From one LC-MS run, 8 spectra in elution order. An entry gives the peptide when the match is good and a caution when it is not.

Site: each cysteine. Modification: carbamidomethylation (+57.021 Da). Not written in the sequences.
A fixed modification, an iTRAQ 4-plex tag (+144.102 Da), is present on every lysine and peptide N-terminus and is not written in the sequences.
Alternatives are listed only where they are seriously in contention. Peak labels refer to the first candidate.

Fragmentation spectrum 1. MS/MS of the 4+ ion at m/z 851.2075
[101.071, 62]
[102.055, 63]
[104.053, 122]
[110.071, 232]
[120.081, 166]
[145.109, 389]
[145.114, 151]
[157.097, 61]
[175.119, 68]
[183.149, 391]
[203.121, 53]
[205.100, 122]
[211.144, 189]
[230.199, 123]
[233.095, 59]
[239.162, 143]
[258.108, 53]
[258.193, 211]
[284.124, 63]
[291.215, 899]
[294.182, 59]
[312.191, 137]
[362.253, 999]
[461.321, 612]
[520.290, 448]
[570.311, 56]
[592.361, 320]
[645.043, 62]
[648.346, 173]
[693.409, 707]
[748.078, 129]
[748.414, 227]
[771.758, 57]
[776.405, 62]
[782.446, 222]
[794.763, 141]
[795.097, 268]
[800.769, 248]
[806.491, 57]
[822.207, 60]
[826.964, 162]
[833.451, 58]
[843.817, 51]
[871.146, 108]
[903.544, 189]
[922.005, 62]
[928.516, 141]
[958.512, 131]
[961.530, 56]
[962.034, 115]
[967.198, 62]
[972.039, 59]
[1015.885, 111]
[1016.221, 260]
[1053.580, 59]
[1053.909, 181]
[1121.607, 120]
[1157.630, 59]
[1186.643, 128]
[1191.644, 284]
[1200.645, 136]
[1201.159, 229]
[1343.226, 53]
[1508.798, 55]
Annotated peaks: y(2)+ at 362.253, y(1)+ at 291.215, y(5)+ at 693.409, y(3)+ at 461.321, b(3)+ at 520.290, internal-PI-CO at 183.149, tag ion at 145.109, y(4)+ at 592.361, a(5)+ at 748.414, y(21)+++ at 782.446, b(1)+ at 258.193, internal-PI at 211.144, y(7)+ at 903.544, b(4)+ at 648.346, F immonium at 120.081, internal-PIT at 312.191, b(21)-H3PO4++ at 1200.645, b(7)-H3PO4+ at 958.512, a(1)+ at 230.199, internal-TM-CO at 205.100, M immonium at 104.053, b(19)-H3PO4++ at 1121.607, y(17)++ M+1 at 962.034, E immonium at 102.055, internal-PGE at 284.124, Q immonium at 101.071, b(5)+ at 776.405, internal-TM at 233.095, internal-PIT-H2O at 294.182, y(6)+ at 806.491, y(17)++ at 961.530, internal-GEA at 258.108
Putative peptide: LFDQQLS(ph)PGLRPRPQVPGEASPITMVAK with an M+1 precursor
Probability correct: 0.85
Runners-up: LFDQQLSPGLRPRPQVPGEAS(ph)PITMVAK with an M+1 precursor (0.10)
Elemental formula: C143[13C]6H247N40[15N]2O44PS
Theoretical neutral mass: 3399.7982 Da
Matched intensity: 67%
Cleavages seen: 13 of 27

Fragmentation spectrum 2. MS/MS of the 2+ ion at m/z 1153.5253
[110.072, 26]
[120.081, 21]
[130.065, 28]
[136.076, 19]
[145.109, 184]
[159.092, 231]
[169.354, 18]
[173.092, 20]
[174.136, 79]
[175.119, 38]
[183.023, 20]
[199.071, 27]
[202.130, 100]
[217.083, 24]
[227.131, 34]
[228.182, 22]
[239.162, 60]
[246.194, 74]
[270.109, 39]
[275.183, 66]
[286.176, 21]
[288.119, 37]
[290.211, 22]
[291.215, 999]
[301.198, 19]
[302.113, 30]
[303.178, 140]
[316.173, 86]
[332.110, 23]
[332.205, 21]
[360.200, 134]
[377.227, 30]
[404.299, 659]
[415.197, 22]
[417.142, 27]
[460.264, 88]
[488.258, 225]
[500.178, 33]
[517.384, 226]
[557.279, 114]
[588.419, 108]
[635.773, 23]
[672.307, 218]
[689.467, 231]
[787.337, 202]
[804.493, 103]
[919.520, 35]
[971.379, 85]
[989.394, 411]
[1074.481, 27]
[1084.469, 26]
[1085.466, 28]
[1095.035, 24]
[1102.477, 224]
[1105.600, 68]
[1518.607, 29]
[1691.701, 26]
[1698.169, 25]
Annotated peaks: y(1)+ at 291.215, y(2)+ at 404.299, b(9)-H3PO4+ at 989.394, y(5)+ at 689.467, W immonium at 159.092, y(3)+ at 517.384, b(4)+ at 488.258, b(10)-H3PO4+ at 1102.477, b(6)-H3PO4+ at 672.307, b(7)-H3PO4+ at 787.337, tag ion at 145.109, b(2)+ at 303.178, b(3)+ at 360.200, b(5)-H3PO4+ at 557.279, y(4)+ at 588.419, y(6)+ at 804.493, b(1)+ at 202.130, a(4)+ at 460.264, a(1)+ at 174.136, y(8)+ at 1105.600, a(2)+ at 275.183, internal-DTA-H2O at 270.109, internal-DTA at 288.119, y(7)+ at 919.520, internal-WD at 302.113, b(13)-H3PO4+ at 1518.607, internal-WDD at 417.142, internal-DT-H2O at 199.071, internal-DT at 217.083, internal-DDT at 332.110, internal-DIW at 415.197, internal-TAL at 286.176, a(3)+ at 332.205, internal-TA at 173.092
Putative peptide: GTGQS(ph)DDSDIWDDTALIK with an M+1 precursor
Probability correct: 0.98
Elemental formula: C89[13C]6H150N23[15N]2O39P
Theoretical neutral mass: 2304.0402 Da
Matched intensity: 86%
Cleavages seen: 12 of 17

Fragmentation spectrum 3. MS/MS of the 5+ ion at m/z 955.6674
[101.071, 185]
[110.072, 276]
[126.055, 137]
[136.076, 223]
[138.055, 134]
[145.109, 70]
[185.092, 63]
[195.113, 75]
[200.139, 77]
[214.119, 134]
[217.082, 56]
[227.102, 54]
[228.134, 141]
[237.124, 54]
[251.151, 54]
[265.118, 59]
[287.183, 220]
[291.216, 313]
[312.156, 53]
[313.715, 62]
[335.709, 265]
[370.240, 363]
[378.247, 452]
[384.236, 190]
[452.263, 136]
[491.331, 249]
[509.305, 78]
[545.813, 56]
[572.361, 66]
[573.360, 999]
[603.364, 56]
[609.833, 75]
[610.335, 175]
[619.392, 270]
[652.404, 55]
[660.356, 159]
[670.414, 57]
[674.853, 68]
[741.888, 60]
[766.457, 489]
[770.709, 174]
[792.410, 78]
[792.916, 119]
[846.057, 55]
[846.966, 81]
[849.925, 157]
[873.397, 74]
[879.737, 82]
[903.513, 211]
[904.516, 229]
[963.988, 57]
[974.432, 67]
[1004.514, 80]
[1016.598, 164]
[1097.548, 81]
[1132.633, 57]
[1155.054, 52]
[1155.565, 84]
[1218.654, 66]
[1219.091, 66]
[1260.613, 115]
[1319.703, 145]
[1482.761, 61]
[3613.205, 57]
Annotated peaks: b(3)-H3PO4+ at 573.360, y(5)+ at 766.457, y(2)+ at 378.247, y(1)+ at 291.216, H immonium at 110.072, y(4)+ at 619.392, b(4)-H3PO4++ at 335.709, y(3)+ at 491.331, y(6)+ M+1 at 904.516, Y immonium at 136.076, b(3)-H3PO4++ at 287.183, y(6)+ at 903.513, b(5)-H3PO4++ at 384.236, Q immonium at 101.071, b(9)-H3PO4++ at 610.335, y(7)+ at 1016.598, y(10)++ at 660.356, y(13)++ at 849.925, y(10)+ at 1319.703, internal-NL at 228.134, y(6)++ at 452.263, internal-VN at 214.119, y(12)++ M+1 at 792.916, b(17)-H3PO4++ M+1 at 1155.565, b(16)-H3PO4++ at 1097.548, y(16)-NH3++ at 1004.514, y(12)++ at 792.410, internal-NL-CO at 200.139, internal-PP at 195.113, y(9)++ at 609.833, tag ion at 145.109, b(10)-H3PO4++ at 674.853, b(18)-H3PO4++ at 1219.091, y(9)+ at 1218.654, y(11)+ at 1482.761, y(11)++ at 741.888, internal-TY at 265.118, b(4)-H3PO4+ at 670.414, b(8)-H3PO4++ at 545.813, internal-DT at 217.082, internal-TY-CO at 237.124, internal-PE at 227.102, internal-LH at 251.151, b(17)-H3PO4++ at 1155.054
Putative peptide: SKS(ph)PPPPEEEAKDEEEDQTLVNLDTYTSDLHFQISK with an M+1 precursor
Probability correct: 0.50
Runners-up: SKS(ph)PPPPEEEAKDEEEDQTLVN(deam)LDTYTSDLHFQISK (0.35); S(ph)KSPPPPEEEAKDEEEDQTLVNLDTYTSDLHFQISK with an M+1 precursor (0.10)

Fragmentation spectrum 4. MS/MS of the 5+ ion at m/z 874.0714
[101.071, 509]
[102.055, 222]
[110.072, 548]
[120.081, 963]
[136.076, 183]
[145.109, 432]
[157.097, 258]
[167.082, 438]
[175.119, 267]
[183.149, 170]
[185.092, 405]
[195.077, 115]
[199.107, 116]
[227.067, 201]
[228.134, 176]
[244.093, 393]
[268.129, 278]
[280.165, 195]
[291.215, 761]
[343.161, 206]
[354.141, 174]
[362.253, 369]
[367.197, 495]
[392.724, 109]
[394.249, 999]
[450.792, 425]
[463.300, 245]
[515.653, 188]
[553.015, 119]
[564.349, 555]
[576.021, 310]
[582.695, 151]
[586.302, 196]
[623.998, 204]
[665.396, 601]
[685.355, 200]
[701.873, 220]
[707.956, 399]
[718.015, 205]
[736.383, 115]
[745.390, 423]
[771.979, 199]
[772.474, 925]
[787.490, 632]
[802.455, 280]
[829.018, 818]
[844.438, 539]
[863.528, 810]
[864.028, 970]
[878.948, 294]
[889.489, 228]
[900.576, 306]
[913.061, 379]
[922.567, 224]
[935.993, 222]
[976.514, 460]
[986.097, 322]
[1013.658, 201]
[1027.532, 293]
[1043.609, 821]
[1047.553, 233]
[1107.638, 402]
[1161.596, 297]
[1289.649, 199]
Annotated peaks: b(5)++ at 394.249, b(12)-NH3++ at 864.028, b(10)++ at 772.474, b(15)++ at 1043.609, b(11)++ at 829.018, b(12)-H2O++ at 863.528, y(1)+ at 291.215, b(5)+ at 787.490, y(5)+ at 665.396, y(4)+ at 564.349, H immonium at 110.072, y(15)++ at 844.438, Q immonium at 101.071, y(8)+ at 976.514, internal-PS-H2O at 167.082, tag ion at 145.109, b(6)++ at 450.792, y(13)++ at 745.390, internal-PS at 185.092, b(16)++ at 1107.638, b(9)++ at 707.956, internal-QD at 244.093, b(13)-H2O++ at 913.061, y(2)+ at 362.253, b(14)++ at 986.097, b(6)+ at 900.576, y(10)+ at 1161.596, y(16)-H3PO4++ at 878.948, y(19)-H3PO4++ at 1027.532, y(6)+ at 802.455, internal-PS-CO at 157.097, y(3)+ at 463.300, y(9)+ at 1047.553, y(7)+ at 889.489, E immonium at 102.055, y(12)++ at 701.873, internal-VQD at 343.161, y(19)+++ at 718.015, b(7)+ at 1013.658, y(11)+ at 1289.649, internal-VQ at 228.134, b(11)+++ at 553.015, internal-PT at 199.107, y(13)-H2O++ at 736.383, y(6)-H2O++ at 392.724
Putative peptide: KALADLIEKELSVQDQPSLS(ph)PTSLQNASSHTTTAK with an M+1 precursor
Probability correct: 0.85
Runners-up: KALADLIEKELSVQDQPSLSPTS(ph)LQNASSHTTTAK with an M+1 precursor (0.05)
Elemental formula: C174[13C]12H315N48[15N]4O65P
Theoretical neutral mass: 4364.2963 Da
Matched intensity: 79%
Cleavages seen: 23 of 34

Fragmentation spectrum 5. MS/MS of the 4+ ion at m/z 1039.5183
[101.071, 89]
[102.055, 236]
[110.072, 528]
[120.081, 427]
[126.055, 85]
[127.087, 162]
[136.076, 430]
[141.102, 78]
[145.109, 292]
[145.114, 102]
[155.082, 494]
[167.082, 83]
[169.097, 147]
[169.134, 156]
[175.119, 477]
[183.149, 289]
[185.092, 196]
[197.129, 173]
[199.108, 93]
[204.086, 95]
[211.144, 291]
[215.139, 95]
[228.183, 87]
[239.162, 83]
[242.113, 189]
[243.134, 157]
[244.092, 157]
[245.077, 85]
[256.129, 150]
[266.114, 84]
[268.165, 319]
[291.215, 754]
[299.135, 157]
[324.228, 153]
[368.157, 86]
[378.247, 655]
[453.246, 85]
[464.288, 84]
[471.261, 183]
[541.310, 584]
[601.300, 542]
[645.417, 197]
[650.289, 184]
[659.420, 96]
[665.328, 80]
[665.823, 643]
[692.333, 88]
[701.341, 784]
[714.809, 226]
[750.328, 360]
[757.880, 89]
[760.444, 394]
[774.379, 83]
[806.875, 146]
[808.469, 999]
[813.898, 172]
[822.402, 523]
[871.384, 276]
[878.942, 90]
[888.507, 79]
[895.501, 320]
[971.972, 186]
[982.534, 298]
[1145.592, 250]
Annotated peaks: y(6)+ at 808.469, b(10)-H3PO4++ at 701.341, y(1)+ at 291.215, y(2)+ at 378.247, b(9)-H3PO4++ at 665.823, y(3)+ at 541.310, b(8)-H3PO4++ at 601.300, b(12)-H3PO4++ at 822.402, internal-GP at 155.082, Y immonium at 136.076, b(4)+ at 760.444, b(10)++ at 750.328, y(7)+ at 895.501, internal-GPL at 268.165, y(8)+ at 982.534, tag ion at 145.109, internal-PL at 211.144, internal-PL-CO at 183.149, b(12)++ at 871.384, y(9)+ at 1145.592, E immonium at 102.055, b(9)++ at 714.809, b(3)+ at 645.417, internal-SP at 185.092, internal-PGS at 242.113, b(15)-H3PO4++ at 971.972, b(8)++ at 650.289, internal-PLIM(ox) at 471.261, internal-GP-CO at 127.087, internal-DQ at 244.092, internal-PGSG at 299.135, internal-LE at 243.134, internal-PLI at 324.228, b(11)++ at 806.875, internal-LE-CO at 215.139, b(13)-H3PO4++ at 878.942, b(11)-H3PO4++ at 757.880, Q immonium at 101.071, internal-ED at 245.077, internal-SP-H2O at 167.082, b(5)+ at 888.507
Putative peptide: KLDDQS(ph)EDEALELEGPLIM(ox)PGSGSIYSSPGLYSK with an M+1 precursor
Probability correct: 0.98
Elemental formula: C170[13C]9H286N40[15N]3O65PS
Theoretical neutral mass: 4153.0067 Da
Matched intensity: 78%
Cleavages seen: 15 of 33

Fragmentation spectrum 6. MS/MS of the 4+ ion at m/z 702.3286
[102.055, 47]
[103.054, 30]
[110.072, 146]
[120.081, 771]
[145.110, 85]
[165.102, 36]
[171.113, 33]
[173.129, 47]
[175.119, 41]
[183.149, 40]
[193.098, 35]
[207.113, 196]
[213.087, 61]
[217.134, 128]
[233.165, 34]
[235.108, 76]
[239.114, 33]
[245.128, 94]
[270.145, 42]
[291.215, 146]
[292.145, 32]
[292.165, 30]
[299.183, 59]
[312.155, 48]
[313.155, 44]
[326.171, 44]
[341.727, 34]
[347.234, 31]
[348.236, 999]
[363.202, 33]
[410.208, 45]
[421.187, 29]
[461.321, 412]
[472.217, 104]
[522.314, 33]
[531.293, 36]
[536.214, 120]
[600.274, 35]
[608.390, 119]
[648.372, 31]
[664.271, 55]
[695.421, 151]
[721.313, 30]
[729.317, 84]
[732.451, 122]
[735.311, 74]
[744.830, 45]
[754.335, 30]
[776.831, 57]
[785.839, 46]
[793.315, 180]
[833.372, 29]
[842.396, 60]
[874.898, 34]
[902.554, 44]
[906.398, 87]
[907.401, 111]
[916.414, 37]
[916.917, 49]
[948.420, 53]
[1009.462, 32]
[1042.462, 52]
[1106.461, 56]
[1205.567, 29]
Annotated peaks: y(2)+ at 348.236, F immonium at 120.081, y(3)+ at 461.321, internal-SF-CO at 207.113, b(5)+ at 793.315, y(5)+ at 695.421, y(1)+ at 291.215, H immonium at 110.072, b(3)+ at 536.214, y(4)+ at 608.390, b(6)+ M+1 at 907.401, b(3)-CH4SO+ at 472.217, b(6)+ at 906.398, tag ion at 145.110, b(5)-CH4SO+ at 729.317, internal-SF at 235.108, b(11)-H3PO4++ at 735.311, b(6)-CH4SO+ at 842.396, b(8)-H3PO4+ at 1106.461, b(4)+ at 664.271, E immonium at 102.055, b(12)-H3PO4++ at 785.839, b(4)-CH4SO+ at 600.274, internal-LG at 171.113, internal-HT at 239.114, b(1)+ at 292.145, b(2)+ at 421.187
Putative peptide: M(ox)EDQELMS(ph)PEHTLETVSFLGK with an M+1 precursor
Probability correct: 0.98
Elemental formula: C112[13C]6H190N27[15N]2O43PS2
Theoretical neutral mass: 2804.2893 Da
Matched intensity: 72%
Cleavages seen: 11 of 20

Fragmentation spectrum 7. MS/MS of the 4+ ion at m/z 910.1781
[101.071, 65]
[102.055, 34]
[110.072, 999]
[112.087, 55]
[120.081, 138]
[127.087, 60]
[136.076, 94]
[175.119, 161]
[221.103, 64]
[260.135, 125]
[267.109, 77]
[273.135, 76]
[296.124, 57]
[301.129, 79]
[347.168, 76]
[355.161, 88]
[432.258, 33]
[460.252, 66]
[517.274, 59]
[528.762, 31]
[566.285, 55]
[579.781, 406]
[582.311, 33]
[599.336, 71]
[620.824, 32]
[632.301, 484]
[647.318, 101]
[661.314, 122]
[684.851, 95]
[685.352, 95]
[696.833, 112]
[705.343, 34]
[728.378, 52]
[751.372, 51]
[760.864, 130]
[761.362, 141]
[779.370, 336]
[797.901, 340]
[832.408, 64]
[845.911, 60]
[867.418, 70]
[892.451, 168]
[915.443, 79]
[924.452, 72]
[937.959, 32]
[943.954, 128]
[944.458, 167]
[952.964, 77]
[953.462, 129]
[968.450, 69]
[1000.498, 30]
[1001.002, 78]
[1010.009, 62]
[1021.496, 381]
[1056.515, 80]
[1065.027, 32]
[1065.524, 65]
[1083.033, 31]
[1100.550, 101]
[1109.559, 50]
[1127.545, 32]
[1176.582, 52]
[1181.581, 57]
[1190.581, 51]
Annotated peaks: H immonium at 110.072, b(5)+ at 632.301, b(9)++ at 579.781, b(8)+ at 1021.496, y(16)++ at 797.901, b(6)+ at 779.370, b(7)+ at 892.451, y(1)+ at 175.119, b(6)-H2O+ at 761.362, F immonium at 120.081, b(12)++ at 760.864, y(20)-H3PO4++ M+1 at 953.462, b(1)+ at 260.135, b(10)++ at 661.314, b(11)++ at 696.833, y(14)++ M+1 at 685.352, y(14)++ at 684.851, Y immonium at 136.076, internal-PEQ at 355.161, y(11)+ at 1056.515, internal-HY at 301.129, y(20)-H3PO4++ at 952.964, internal-EH at 267.109, internal-HY-CO at 273.135, b(2)+ at 347.168, y(19)-H3PO4++ at 924.452, y(6)+ at 599.336, y(10)-NH3+ at 968.450, b(3)+ at 460.252, Q immonium at 101.071, y(17)-H3PO4++ at 832.408, b(14)++ at 845.911, b(4)+ at 517.274, R-NH3 immonium at 112.087, y(7)+ at 728.378, a(6)+ at 751.372, y(24)-H3PO4++ at 1190.581, E immonium at 102.055, y(6)-NH3+ at 582.311, a(3)+ at 432.258, y(12)+ at 1127.545, b(16)++ at 937.959, y(13)++ at 620.824, y(11)++ at 528.762
Putative peptide: DSLGDFIEHYAQLGPSS(ph)PEQLAAGAEEGGGPRR with an M+2 precursor
Probability correct: 0.98
Elemental formula: C150[13C]3H236N44[15N]O56P
Theoretical neutral mass: 3634.6811 Da
Matched intensity: 81%
Cleavages seen: 22 of 32

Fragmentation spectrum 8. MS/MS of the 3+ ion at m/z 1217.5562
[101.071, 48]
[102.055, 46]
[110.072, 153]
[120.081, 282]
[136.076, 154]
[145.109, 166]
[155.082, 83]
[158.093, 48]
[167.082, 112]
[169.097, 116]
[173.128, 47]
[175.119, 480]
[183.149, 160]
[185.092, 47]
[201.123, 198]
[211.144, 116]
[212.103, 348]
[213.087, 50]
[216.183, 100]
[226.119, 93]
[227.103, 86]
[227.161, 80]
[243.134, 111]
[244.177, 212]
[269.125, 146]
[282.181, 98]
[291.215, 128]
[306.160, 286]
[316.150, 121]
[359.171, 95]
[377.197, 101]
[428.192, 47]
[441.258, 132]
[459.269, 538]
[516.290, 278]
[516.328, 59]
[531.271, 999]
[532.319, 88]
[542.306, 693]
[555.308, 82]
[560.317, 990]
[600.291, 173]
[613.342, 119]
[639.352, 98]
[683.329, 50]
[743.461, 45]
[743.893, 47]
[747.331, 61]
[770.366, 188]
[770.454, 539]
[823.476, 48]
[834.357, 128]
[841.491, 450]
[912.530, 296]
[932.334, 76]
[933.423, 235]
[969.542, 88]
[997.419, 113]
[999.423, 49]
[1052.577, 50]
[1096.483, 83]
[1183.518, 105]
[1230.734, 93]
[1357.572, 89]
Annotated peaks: y(5)+ at 531.271, b(4)+ at 560.317, b(4)-H2O+ at 542.306, b(6)+ at 770.454, b(3)+ at 459.269, y(1)+ at 175.119, b(7)+ at 841.491, internal-PN at 212.103, b(8)+ at 912.530, y(2)+ at 306.160, F immonium at 120.081, b(1)+ at 244.177, internal-SL at 201.123, y(6)-H3PO4+ at 600.291, tag ion at 145.109, internal-PI-CO at 183.149, Y immonium at 136.076, internal-GPN at 269.125, b(3)-H2O+ at 441.258, y(8)-H3PO4+ at 834.357, internal-LSD at 316.150, internal-PI at 211.144, y(9)-H3PO4+ at 997.419, internal-LE at 243.134, y(3)+ at 377.197, a(1)+ at 216.183, internal-PIA at 282.181, internal-PNF at 359.171, internal-PGA at 226.119, b(9)+ at 969.542, a(4)+ at 532.319, internal-GP at 155.082, y(8)+ at 932.334, y(7)-H3PO4+ at 747.331, b(10)-H2O+ at 1052.577, y(1)-NH3+ at 158.093, b(7)-H2O+ at 823.476, Q immonium at 101.071, internal-SL-CO at 173.128, E immonium at 102.055
Putative peptide: VSQTPIAAGTGPNFSLSDLESSSYYSM(ox)S(ph)PGAMR with an M+2 precursor
Probability correct: 0.90
Elemental formula: C150[13C]3H239N39[15N]O57PS2
Theoretical neutral mass: 3647.6283 Da
Matched intensity: 79%
Cleavages seen: 12 of 32

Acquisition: The analysed material came from Mus musculus. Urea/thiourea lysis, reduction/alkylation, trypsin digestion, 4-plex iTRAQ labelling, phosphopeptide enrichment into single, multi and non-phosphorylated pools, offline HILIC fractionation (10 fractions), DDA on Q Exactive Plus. The proteins had been digested by trypsin.